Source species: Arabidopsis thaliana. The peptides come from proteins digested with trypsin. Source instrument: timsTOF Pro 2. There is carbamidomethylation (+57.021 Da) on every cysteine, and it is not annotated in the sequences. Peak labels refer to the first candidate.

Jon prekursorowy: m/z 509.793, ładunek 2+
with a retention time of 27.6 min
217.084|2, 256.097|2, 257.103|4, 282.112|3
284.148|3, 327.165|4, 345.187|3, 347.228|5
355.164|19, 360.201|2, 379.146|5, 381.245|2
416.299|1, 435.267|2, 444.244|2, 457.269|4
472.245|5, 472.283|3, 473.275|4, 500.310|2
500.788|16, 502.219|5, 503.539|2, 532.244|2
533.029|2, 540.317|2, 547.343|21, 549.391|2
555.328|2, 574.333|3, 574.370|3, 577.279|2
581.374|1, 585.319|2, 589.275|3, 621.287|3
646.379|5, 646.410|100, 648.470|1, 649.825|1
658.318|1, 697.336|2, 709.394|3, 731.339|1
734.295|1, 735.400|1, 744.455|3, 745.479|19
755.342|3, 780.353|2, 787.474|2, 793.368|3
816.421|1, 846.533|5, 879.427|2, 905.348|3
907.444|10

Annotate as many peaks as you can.
347.228 -> y3; 547.343 -> y5; 646.410 -> y6; 745.479 -> y7; 846.533 -> y8; 585.319 -> b6; 355.164 -> b4-H2O; 500.788 -> parent-H2O 2+

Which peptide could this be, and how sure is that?
GDTVVISVTK
Confidence: 99%
Alternative assignments: none close

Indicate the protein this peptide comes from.
Proliferating cellular nuclear antigen 1 (PCNA, Q9M7Q7), residues 155 to 164 (not unique: other genes encoding it, 1).

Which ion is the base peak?
The peak at m/z 646.410 is y6: the last 6 residues (VISVTK), charge 1+.

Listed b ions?
b6.